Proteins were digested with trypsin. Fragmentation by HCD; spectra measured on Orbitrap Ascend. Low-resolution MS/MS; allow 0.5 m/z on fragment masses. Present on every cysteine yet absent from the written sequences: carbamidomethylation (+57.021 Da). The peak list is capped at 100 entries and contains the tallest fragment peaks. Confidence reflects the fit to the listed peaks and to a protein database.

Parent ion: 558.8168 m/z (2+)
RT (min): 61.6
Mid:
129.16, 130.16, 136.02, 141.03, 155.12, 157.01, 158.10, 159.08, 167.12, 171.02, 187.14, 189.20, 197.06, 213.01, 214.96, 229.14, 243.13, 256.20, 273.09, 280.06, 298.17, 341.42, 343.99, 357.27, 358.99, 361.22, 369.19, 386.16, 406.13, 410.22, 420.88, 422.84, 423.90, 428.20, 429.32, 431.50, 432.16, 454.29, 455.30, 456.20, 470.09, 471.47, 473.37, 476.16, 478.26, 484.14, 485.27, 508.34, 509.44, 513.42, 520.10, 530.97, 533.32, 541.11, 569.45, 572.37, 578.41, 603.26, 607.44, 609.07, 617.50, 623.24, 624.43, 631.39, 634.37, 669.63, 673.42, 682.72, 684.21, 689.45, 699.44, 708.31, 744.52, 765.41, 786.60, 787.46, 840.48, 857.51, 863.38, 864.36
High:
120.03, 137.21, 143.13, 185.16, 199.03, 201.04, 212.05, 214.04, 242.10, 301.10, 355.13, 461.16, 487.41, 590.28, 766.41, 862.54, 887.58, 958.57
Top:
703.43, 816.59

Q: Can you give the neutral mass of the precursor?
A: 1115.619 Da, i.e. (m/z − 1.00728) × 2.

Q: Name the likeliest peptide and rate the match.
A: GTAAILEYLR[Label:13C(6)15N(4)], probability 99%

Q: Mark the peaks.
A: 185.16 y1; 298.17 y2; 461.16 y3; 590.28 y4; 703.43 y5; 816.59 y6; 887.58 y7; 958.57 y8; 159.08 b2; 301.10 b4; 167.12 y1-18; 141.03 b2-18; 212.05 b3-18; 136.02 Imm-Y

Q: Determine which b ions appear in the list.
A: b2 and b4.

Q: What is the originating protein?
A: Leucine-rich repeat-containing protein 40 (LRRC40, Q9H9A6), residues 588 to 597.

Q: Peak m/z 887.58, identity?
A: m/z 887.58 is labelled y7, which refers to the last 7 residues (AILEYLR), charge 1+.

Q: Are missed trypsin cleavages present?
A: Missed cleavages: none.